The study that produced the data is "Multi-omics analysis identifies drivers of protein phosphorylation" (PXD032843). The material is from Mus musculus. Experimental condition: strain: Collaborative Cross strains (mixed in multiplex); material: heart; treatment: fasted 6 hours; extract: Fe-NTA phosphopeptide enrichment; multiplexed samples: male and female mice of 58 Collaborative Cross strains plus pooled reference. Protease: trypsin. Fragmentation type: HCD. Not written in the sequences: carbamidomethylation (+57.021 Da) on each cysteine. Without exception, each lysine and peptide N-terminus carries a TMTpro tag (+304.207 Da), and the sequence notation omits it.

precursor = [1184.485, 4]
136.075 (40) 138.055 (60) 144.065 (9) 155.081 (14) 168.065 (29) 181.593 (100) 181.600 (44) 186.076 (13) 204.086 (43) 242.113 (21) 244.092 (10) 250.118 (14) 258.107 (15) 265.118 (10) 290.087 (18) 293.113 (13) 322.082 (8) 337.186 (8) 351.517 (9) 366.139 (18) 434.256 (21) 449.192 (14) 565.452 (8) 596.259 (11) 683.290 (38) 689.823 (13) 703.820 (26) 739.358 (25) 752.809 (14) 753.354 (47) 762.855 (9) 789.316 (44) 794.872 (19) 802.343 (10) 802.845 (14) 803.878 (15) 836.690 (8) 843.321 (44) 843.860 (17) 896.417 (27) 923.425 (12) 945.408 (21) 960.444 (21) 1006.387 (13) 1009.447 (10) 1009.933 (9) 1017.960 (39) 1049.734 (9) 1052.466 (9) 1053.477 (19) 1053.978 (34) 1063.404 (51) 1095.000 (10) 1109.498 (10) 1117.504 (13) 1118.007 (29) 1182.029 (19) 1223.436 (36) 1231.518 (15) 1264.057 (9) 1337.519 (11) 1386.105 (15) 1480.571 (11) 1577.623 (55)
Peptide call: EGSSEEES[Phospho]REVTGQQDAQEYENYQPGSLCGYCSFCNR
Match probability: 0.75
Other possibilities: EGS[Phospho]SEEESREVTGQQDAQEYENYQPGSLCGYCSFCNR (prob. 0.15); EGSS[Phospho]EEESREVTGQQDAQEYENYQPGSLCGYCSFCNR (prob. 0.10)
Source protein: Histidine-rich calcium-binding protein (Hrc, Q9WVE4) | Location: 638-674 | Precursor neutral mass: 4733.911 Da
Ion assignments, assuming the first: immonium Y = 136.075, PG internal = 155.081, PGS internal = 242.113, QD internal = 244.092, QE internal = 258.107, EY-CO internal = 265.118, EY internal = 293.113, b1+ = 434.256, y3+ = 449.192, y4+ = 596.259, y5+ = 683.290, b10-H3PO4++ = 703.820, b10++ = 752.809, b11-H3PO4++ = 753.354, y13++ = 789.316, b11++ = 802.343, b11++ 13C = 802.845, b12-H3PO4++ = 803.878, y6+ = 843.321, b12-H2O++ = 843.860, b14-H3PO4++ = 896.417, b6+ = 923.425, b14++ = 945.408, b15-H3PO4++ = 960.444, y7+ = 1006.387, b16-H3PO4++ = 1017.960, b7+ = 1052.466, b17-H3PO4++ = 1053.477, b17-H3PO4++ 13C = 1053.978, y8+ = 1063.404, b18-H3PO4++ = 1117.504, b18-H3PO4++ 13C = 1118.007, b19-H3PO4++ = 1182.029, y9+ = 1223.436, y12+ = 1480.571, y13+ = 1577.623